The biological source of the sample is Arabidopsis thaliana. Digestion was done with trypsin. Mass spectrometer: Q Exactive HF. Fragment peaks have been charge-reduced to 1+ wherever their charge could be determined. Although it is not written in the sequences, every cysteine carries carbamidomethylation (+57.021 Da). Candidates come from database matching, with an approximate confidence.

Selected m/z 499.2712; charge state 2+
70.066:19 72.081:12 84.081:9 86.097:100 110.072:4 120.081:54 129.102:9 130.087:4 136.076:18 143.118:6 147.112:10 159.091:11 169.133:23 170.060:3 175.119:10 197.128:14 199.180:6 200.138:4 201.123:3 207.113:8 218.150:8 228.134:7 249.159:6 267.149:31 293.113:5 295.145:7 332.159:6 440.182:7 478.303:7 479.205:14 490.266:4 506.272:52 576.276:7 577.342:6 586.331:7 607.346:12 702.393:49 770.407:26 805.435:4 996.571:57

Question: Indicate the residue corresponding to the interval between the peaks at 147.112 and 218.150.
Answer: Spacing 71.038 -> alanine (A), residue mass 71.037.

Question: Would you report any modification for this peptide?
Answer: Nope.

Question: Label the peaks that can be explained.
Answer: y1 +K at 147.112 | y2 +A at 218.150 | y4 +FI at 478.303 | y5 +E at 607.346 | y6 +Y at 770.407 | b3 +GGL at 228.134 | y1-H2O at 129.102 | y1-NH3 at 130.087 | y2-NH3 at 201.123 | a3 at 200.138 | p-H2O++ at 490.266 | int YEF at 440.182 | immonium K-NH3 at 84.081 | immonium L/I at 86.097 | immonium F at 120.081 | immonium Y at 136.076

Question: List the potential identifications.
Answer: GGLYEFIAK, confident

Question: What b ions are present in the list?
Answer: b3.

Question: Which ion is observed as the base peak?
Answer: The ion immonium L/I gives the peak at m/z 86.097; it corresponds to the immonium ion of leucine or isoleucine.

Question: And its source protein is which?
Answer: ATP-dependent 6-phosphofructokinase 6 (PFK6, Q9M076), residues 298 to 306; it is shared, with other genes numbering 1.

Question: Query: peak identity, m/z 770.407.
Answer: The m/z 770.407 peak is y6, meaning the last 6 residues (YEFIAK), charge 1+.